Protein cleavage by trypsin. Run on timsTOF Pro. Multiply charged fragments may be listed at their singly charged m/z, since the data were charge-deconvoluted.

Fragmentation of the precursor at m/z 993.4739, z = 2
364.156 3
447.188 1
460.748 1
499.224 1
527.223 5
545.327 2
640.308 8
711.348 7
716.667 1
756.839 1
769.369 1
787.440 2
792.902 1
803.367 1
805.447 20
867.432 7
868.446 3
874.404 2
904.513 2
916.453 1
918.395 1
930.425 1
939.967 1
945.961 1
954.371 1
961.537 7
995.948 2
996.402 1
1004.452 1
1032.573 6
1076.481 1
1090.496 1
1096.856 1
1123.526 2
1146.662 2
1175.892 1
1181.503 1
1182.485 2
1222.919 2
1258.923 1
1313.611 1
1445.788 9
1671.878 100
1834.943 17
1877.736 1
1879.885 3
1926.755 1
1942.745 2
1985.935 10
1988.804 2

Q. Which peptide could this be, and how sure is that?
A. {"C(+47.98)YPEHYIAGVPYGELVK": "very likely"}

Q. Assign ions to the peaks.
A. 545.327 -> y5, 805.447 -> y7, 904.513 -> y8, 961.537 -> y9, 1032.573 -> y10, 1445.788 -> y13, 1671.878 -> y15, 1834.943 -> y16, 954.371 -> b7, 1181.503 -> b10, 787.440 -> y7-18, 1985.935 -> prec, 447.188 -> int. PYGE, 527.223 -> int. YPEH, 640.308 -> int. PEHYI, 711.348 -> int. PEHYIA

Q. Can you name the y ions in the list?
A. y5, y7, y8, y9, y10, y13, y15 and y16.